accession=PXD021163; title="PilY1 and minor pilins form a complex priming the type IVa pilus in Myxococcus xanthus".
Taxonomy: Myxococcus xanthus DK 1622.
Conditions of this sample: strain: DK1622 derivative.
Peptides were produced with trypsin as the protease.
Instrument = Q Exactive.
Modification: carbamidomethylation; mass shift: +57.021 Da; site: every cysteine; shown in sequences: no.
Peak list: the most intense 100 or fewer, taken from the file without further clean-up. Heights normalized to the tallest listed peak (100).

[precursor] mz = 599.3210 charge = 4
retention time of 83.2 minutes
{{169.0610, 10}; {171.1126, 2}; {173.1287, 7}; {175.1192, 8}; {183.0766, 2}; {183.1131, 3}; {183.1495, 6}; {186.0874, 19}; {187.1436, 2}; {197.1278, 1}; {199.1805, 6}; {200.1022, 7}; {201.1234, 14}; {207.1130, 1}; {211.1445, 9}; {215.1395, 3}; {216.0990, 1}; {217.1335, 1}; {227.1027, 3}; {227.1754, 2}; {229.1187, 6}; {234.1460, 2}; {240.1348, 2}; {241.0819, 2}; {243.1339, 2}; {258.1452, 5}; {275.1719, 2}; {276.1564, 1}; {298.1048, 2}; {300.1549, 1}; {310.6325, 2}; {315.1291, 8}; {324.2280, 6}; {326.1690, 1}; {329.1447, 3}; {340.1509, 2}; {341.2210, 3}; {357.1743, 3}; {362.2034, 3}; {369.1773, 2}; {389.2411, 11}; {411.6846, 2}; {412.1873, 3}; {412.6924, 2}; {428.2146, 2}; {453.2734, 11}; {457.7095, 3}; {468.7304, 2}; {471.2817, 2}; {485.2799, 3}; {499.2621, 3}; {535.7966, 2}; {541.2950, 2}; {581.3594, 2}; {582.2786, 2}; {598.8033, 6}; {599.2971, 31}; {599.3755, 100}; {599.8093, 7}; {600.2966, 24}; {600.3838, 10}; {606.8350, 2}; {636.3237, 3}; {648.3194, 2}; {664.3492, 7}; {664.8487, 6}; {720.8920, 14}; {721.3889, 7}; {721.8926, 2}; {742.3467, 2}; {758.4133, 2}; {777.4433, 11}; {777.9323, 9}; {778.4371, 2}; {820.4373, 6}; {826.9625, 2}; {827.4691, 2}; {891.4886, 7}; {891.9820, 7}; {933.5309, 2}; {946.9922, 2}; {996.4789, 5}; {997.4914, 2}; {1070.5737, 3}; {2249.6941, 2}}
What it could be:
1. GQEVAQEVLLDAAHLALHHSGAK	99%
Mods: none
Chemical formula: C104H168N32O33
Theoretical neutral mass: 2393.2452 Da
Mass error: +4.1 ppm
Bonds covered: 15 of 22
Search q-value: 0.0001
Source protein: Fibronectin-binding protein (MXAN_6301, Q1CYU7)
Taxon: Myxococcus xanthus
Residues whose order the peaks leave open: G1-Q2, V4-Q6, A16-L17, G21-K23
Fragment matches:
ion	m/z
b2-17	169.0610
int. VA	171.1126
b2	186.0874
int. LL-28	199.1805
int. AQ	200.1022
y2-17	201.1234
int. SGA	216.0990
int. LL	227.1754
int. EV	229.1187
y3-17	258.1452
y3	275.1719
b3-17	298.1048
int. EVA	300.1549
b3	315.1291
int. AQE	329.1447
y4	362.2034
int. QEVA	428.2146
y5	499.2621
y10^2+	535.7966
y12^2+	606.8350
y6	636.3237
y13^2+	664.3492
y13^2+ isotope	664.8487
y14^2+	720.8920
y14^2+ isotope	721.3889
y14^2+ 2nd isotope	721.8926
b7	742.3467
y15^2+	777.4433
y8	820.4373
y16^2+	826.9625
y16^2+ isotope	827.4691
y17^2+	891.4886
y9	933.5309
y18-17^2+	946.9922
y10	1070.5737